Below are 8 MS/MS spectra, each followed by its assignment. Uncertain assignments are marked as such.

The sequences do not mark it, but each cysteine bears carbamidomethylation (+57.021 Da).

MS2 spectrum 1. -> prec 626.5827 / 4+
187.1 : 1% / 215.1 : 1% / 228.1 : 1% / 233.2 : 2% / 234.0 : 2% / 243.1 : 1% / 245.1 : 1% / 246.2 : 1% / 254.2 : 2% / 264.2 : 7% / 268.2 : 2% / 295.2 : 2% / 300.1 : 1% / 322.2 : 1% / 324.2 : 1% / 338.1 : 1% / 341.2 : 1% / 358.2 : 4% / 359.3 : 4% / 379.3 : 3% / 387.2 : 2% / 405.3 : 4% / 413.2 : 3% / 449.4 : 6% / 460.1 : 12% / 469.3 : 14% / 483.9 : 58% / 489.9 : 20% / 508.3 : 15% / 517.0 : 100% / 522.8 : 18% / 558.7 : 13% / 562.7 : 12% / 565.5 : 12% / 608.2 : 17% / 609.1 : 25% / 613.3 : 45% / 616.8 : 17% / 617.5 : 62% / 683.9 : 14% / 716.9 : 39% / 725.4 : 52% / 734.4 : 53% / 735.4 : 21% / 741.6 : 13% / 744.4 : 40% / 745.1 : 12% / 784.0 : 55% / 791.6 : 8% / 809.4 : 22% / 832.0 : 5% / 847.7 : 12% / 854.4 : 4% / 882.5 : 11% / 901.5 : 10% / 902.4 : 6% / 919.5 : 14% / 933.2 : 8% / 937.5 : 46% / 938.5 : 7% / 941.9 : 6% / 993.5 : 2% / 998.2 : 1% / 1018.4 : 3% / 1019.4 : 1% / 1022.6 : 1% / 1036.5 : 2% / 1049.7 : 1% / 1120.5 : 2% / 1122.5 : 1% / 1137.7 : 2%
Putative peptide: K(+4)HFGEFFNLNQTVQSTIEDIK(+4)
Confidence in the match: 99%
Alternatives: n/a
Error: +0.9 ppm
Intensity explained: 37%
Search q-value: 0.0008
Organism: Homo sapiens
Order not fixed by the main ion series: K1-F7, N8-L9, N10-Q11, S15-I17, I20-K21
Peak annotations: 784.0 [b13^2] | 734.4 [b12^2] | 725.4 [b12-H2O^2] | 937.5 [y8] | 809.4 [y7] | 508.3 [y4] | 919.5 [y8-H2O] | 683.9 [b11^2] | 469.3 [y8^2] | 562.7 [b9^2] | 847.7 [b14^2] | 882.5 [b15-H2O^2] | 933.2 [b16-H2O^2] | 264.2 [y2] | 938.5 [y8+i] | 449.4 [b7^2] | 405.3 [y7^2] | 379.3 [y3] | 993.5 [b8-H2O] | 1036.5 [y9]

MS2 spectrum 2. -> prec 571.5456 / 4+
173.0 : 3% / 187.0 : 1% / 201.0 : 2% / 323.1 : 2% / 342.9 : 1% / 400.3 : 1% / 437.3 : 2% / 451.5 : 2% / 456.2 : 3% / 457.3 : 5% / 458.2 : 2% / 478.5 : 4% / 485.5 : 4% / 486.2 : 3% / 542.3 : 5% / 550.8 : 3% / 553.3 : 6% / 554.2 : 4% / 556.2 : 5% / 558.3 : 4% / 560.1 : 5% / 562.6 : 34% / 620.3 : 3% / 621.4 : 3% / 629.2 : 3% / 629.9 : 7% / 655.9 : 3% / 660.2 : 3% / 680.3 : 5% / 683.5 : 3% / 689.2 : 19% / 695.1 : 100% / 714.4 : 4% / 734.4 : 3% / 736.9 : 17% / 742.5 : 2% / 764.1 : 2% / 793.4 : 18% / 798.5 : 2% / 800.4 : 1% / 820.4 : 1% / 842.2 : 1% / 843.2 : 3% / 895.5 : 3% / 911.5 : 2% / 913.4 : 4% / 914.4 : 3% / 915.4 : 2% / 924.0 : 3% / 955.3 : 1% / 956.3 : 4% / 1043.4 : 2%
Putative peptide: VLDPEEDLLCIAKTFSYLR with an M+1 precursor
Confidence in the match: 70%
Alternatives: n/a
Peak annotations: 629.9 [y10^2] | 683.5 [b6]

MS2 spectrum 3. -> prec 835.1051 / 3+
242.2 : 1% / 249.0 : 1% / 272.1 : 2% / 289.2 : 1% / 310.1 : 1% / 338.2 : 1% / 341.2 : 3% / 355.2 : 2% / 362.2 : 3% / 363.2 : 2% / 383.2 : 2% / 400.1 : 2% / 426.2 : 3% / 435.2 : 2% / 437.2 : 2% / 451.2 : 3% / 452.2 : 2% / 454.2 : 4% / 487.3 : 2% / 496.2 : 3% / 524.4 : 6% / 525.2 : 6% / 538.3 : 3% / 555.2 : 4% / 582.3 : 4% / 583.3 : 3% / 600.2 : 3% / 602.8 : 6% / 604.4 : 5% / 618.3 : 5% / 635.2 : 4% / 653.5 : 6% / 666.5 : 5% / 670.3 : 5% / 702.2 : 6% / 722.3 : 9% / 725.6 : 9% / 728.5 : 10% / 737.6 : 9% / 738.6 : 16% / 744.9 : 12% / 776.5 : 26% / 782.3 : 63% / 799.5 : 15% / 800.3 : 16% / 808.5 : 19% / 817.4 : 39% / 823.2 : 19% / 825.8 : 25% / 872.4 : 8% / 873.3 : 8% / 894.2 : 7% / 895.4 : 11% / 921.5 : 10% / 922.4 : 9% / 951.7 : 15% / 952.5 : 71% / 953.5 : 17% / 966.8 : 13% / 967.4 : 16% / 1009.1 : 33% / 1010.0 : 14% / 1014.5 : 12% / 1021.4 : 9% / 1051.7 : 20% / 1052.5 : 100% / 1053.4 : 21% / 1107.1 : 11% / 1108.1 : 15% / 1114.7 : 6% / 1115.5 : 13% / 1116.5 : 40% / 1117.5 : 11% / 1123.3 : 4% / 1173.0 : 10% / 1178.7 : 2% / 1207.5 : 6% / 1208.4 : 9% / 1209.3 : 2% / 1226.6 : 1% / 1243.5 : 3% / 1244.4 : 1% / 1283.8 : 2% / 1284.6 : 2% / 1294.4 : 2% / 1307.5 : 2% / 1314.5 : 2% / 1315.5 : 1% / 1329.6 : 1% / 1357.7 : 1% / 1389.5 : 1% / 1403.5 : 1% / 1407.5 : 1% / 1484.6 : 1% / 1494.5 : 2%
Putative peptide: SALQSINEWAAQTTDGK(+8)LPEVTK(+8)
Confidence in the match: 99%
Alternatives: n/a
Error: -0.1 ppm
Intensity explained: 35%
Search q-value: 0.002
Organism: Homo sapiens
Order not fixed by the main ion series: E8-Q12, T13-K23
Peak annotations: 1052.5 [y19^2] | 952.5 [y17^2] | 1116.5 [y20^2] | 1009.1 [y18^2] | 1108.1 [y20-NH3^2 or y20-H2O^2] | 1115.5 [b21-H2O^2] | 744.9 [y20^3] | 895.4 [y16^2] | 1173.0 [y21^2] | 1208.4 [y22^2] | 602.8 [y11^2] | 582.3 [b6-H2O] | 600.2 [b6] | 272.1 [b3] | 400.1 [b4] | 487.3 [b5]

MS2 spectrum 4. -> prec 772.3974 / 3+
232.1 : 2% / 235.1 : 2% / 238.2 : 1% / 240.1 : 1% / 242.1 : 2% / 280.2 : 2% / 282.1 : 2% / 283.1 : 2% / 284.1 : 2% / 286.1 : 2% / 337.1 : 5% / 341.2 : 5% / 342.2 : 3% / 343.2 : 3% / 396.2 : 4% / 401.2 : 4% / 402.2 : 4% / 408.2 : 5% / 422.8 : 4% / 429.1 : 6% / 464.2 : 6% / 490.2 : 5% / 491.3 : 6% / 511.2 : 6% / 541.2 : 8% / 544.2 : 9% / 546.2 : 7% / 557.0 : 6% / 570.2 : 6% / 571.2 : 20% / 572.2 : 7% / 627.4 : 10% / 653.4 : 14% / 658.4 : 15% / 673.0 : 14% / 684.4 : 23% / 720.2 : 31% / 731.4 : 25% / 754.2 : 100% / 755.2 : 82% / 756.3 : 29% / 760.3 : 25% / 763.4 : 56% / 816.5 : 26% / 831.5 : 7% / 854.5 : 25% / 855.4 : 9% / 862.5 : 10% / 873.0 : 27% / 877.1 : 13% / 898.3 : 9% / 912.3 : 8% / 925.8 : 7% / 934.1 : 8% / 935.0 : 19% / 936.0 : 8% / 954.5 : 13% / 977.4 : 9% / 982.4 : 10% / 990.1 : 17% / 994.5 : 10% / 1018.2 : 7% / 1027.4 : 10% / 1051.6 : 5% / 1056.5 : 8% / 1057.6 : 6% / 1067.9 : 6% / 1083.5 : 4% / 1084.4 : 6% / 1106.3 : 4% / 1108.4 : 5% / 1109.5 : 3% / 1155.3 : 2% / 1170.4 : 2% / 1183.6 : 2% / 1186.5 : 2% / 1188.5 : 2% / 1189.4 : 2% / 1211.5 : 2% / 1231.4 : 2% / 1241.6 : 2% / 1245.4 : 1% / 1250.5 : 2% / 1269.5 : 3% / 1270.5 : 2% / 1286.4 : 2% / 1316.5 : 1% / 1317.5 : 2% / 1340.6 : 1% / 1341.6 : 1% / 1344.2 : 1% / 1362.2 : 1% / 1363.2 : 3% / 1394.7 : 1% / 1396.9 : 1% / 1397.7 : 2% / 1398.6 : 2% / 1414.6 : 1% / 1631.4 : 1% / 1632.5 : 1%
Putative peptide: QGQYSPMAIEEQVAVIYAGVR(+6)
Confidence in the match: 90%
Alternatives: n/a
Error: -0.8 ppm
Intensity explained: 39%
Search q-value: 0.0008
Organism: Homo sapiens
Order not fixed by the main ion series: Q1-E11, Q12-V13, A14-V15
Peak annotations: 754.2 [y14-NH3^2] | 873.0 [b16^2] | 816.5 [b15^2] | 854.5 [y8] | 731.4 [b13^2] | 684.4 [y6] | 571.2 [y5] | 990.1 [b18^2] | 673.0 [b12-H2O^2] | 954.5 [b17^2] | 855.4 [y8+i] | 544.2 [b10-H2O^2] | 1056.5 [y19-H2O^2] | 541.2 [y10^2] | 546.2 [b5-H2O] | 572.2 [y5+i] | 1067.9 [b20^2] | 408.2 [y4] | 337.1 [y3] | 280.2 [y2]

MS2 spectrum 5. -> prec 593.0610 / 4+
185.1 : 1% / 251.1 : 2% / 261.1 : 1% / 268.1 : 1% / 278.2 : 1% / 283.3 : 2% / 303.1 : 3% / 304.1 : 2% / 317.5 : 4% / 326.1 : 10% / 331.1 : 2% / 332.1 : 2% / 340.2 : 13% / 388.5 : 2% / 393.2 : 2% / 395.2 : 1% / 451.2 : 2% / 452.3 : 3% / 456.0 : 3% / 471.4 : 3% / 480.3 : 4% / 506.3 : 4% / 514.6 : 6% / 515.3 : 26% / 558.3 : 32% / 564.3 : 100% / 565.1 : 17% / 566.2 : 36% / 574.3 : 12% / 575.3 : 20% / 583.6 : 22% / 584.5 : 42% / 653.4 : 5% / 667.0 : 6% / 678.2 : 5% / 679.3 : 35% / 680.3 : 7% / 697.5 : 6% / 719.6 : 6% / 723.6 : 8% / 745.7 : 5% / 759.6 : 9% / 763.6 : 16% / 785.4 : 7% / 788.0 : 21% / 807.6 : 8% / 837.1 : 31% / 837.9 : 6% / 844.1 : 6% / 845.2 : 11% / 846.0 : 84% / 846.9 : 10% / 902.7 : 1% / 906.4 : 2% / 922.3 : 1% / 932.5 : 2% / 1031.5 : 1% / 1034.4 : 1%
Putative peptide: R(+6)CGADIPSQEADK(+4)MFFLIEK(+4)
Confidence in the match: 99%
Alternatives: n/a
Error: +2.0 ppm
Intensity explained: 48%
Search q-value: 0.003
Organism: Homo sapiens
Order not fixed by the main ion series: R1-A4, P7-M14, L17-K20
Peak annotations: 564.3 [y14^3] | 846.0 [y14^2] | 566.2 [b5] | 679.3 [b6] | 837.1 [y14-H2O^2] | 340.2 [b6^2] | 680.3 [b6+i] | 785.4 [b14^2] | 653.4 [y5] | 506.3 [y4] | 932.5 [b16^2] | 451.2 [b4]

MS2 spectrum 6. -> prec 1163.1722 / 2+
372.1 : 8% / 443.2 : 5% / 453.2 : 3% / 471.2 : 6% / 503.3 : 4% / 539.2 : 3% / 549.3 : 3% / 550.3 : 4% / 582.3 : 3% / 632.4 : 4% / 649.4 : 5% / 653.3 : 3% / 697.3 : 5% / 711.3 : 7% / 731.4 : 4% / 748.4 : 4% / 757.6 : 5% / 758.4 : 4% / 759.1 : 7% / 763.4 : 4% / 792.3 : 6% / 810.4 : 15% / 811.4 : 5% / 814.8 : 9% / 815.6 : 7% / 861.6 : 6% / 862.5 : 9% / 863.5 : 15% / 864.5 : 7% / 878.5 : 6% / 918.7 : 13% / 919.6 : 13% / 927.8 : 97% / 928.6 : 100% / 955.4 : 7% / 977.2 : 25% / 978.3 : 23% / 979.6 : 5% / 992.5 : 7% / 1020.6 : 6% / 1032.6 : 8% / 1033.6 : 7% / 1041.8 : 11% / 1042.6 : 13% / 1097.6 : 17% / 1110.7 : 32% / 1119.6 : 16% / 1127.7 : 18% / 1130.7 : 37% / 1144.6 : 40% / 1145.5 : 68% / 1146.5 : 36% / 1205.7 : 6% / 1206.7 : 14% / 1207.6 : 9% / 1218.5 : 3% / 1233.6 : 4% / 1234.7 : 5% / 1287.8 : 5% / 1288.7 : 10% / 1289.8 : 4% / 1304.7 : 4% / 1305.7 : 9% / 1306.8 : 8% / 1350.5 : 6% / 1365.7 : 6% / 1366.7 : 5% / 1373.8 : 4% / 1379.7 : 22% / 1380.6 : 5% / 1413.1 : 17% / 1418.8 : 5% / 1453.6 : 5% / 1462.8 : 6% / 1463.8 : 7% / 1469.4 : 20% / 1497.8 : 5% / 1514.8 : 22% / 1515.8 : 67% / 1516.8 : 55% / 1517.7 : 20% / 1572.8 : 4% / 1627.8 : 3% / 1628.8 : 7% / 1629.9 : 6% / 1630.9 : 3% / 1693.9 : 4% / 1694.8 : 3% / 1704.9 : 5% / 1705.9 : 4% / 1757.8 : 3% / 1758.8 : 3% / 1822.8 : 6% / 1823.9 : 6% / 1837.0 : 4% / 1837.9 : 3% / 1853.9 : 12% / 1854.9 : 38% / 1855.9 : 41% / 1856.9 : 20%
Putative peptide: IEEVPELPLVVEDK(+4)VEGYK(+4)K(+4)
Confidence in the match: 99%
Alternatives: n/a
Error: +1.3 ppm
Intensity explained: 41%
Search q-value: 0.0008
Organism: Homo sapiens
Order not fixed by the main ion series: I1-E3, P5-E6, E12-D13, G17-K20
Peak annotations: 927.8 [y16^2] | 1515.8 [y13] | 1516.8 [y13+i] | 1855.9 [y16+i] | 1854.9 [y16] | 1097.6 [y19-H2O^2] | 1119.6 [b10] | 863.5 [y7] | 810.4 [b7] | 1206.7 [y10] | 1288.7 [y11-NH3] | 1207.6 [y10+i] | 1305.7 [y11] | 1306.8 [y11+i] | 372.1 [b3] | 864.5 [y7+i] | 992.5 [a9] | 792.3 [b7-H2O] | 1020.6 [b9] | 471.2 [b4] | 1462.8 [b13] | 811.4 [b7+i] | 1497.8 [y13-H2O] | 1418.8 [y12] | 697.3 [b6] | 1287.8 [y11-H2O] | 443.2 [a4] | 731.4 [y6] | 503.3 [y4] | 758.4 [y13^2] | 1693.9 [b15] | 1289.8 [y11-NH3+i] | 1837.0 [y16-H2O] | 550.3 [b5-H2O] | 632.4 [y5] | 453.2 [b4-H2O] | 653.3 [y11^2] | 1694.8 [b15+i] | 1218.5 [b11]

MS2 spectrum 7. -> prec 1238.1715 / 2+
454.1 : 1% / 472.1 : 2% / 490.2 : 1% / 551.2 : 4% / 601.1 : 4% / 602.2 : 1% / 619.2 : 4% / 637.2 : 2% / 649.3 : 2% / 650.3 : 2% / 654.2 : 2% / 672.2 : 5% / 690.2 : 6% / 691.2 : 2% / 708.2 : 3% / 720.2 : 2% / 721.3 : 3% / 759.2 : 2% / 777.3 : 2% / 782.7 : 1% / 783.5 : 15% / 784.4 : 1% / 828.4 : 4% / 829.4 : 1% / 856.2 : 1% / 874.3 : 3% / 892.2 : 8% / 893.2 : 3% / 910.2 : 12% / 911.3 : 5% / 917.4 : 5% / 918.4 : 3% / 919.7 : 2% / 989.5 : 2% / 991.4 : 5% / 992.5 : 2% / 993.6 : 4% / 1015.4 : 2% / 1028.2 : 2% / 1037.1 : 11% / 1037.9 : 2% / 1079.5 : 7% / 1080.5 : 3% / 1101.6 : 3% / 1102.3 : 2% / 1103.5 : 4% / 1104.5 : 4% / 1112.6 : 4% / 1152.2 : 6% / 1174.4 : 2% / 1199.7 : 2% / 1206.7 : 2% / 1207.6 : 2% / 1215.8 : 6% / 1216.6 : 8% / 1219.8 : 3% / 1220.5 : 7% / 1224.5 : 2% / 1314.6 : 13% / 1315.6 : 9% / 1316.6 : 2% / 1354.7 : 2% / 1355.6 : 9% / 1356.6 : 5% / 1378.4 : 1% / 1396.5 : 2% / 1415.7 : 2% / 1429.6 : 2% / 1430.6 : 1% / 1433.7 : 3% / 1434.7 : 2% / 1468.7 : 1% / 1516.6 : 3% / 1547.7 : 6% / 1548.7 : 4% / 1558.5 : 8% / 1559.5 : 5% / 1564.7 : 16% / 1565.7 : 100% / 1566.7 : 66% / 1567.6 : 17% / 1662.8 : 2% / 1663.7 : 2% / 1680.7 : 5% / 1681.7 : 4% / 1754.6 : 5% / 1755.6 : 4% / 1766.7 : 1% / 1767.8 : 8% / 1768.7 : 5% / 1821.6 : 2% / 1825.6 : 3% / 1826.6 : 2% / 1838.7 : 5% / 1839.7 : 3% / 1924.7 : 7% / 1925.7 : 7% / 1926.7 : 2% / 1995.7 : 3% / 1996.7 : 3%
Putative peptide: TATESFASDPILYR(+6)PVAVALDTK(+4)
Confidence in the match: 99%
Alternatives: n/a
Error: -0.7 ppm
Intensity explained: 65%
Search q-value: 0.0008
Organism: Homo sapiens
Order not fixed by the main ion series: T1-E4, S5-F6, P10-I11, L12-Y13, P15-V16, L20-K23
Peak annotations: 1565.7 [y14] | 1566.7 [y14+i] | 783.5 [y14^2] | 910.2 [b9] | 1037.1 [y19^2] | 1355.6 [y12] | 1558.5 [b14] | 892.2 [b9-H2O] | 1767.8 [y16] | 1924.7 [b18] | 1925.7 [b18+i] | 1079.5 [y10] | 690.2 [b7-H2O] | 1547.7 [y14-H2O] | 1680.7 [y15] | 1768.7 [y16+i] | 1356.6 [y12+i] | 1559.5 [b14+i] | 917.4 [y9] | 1754.6 [b16] | 911.3 [b9+i] | 1838.7 [y17] | 1681.7 [y15+i] | 1755.6 [b16+i] | 619.2 [b6-H2O] | 551.2 [y5] | 1839.7 [y17+i] | 1825.6 [b17] | 1995.7 [b19] | 1996.7 [b19+i] | 893.2 [b9-H2O+i] | 721.3 [y7] | 708.2 [b7] | 918.4 [y9+i] | 1080.5 [y10+i] | 472.1 [b5-H2O] | 1102.3 [b11-H2O] | 1826.6 [b17+i] | 691.2 [b7-H2O+i] | 1396.5 [b13] | 1224.5 [y11-H2O]

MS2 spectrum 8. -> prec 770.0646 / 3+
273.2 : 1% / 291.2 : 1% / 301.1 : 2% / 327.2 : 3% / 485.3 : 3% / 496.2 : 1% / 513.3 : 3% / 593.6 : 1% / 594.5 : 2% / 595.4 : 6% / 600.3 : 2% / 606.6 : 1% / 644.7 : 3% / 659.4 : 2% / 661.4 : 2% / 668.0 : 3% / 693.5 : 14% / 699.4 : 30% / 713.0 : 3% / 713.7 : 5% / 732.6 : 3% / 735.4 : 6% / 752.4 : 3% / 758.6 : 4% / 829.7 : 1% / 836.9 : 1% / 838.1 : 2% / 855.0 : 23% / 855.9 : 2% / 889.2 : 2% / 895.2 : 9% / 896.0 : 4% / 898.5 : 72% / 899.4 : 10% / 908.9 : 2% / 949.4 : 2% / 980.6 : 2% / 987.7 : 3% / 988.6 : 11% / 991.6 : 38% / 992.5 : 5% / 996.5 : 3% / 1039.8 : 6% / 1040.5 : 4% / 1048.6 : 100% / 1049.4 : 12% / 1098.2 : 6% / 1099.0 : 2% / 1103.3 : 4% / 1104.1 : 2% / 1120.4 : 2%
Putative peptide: LVNWSCTLNSAISDIEVDK(+8)K(+8)
Confidence in the match: 90%
Alternatives: n/a
Error: -1.4 ppm
Intensity explained: 68%
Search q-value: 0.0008
Organism: Homo sapiens
Order not fixed by the main ion series: C6-L8, N9-I12, S13-I15, E16-K20
Peak annotations: 1048.6 [y18^2] | 898.5 [y16^2] | 991.6 [y17^2] | 699.4 [y18^3] | 855.0 [y15^2] | 693.5 [y18-H2O^3] | 1098.2 [y19^2] | 327.2 [b3] | 668.0 [y12^2] | 513.3 [b4] | 949.4 [y8] | 838.1 [b15^2] | 600.3 [b5]

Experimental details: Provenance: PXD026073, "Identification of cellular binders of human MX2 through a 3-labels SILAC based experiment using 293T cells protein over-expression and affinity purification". Source species: Homo sapiens. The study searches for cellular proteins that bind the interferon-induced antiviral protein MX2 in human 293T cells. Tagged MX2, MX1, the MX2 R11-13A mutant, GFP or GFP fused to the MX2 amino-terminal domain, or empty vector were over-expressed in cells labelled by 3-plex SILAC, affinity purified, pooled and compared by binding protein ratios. Proteins were cut into peptides with trypsin. The mass spectrometer was LTQ Orbitrap Velos. Fragments were measured at unit resolution, so match them within 0.5 m/z.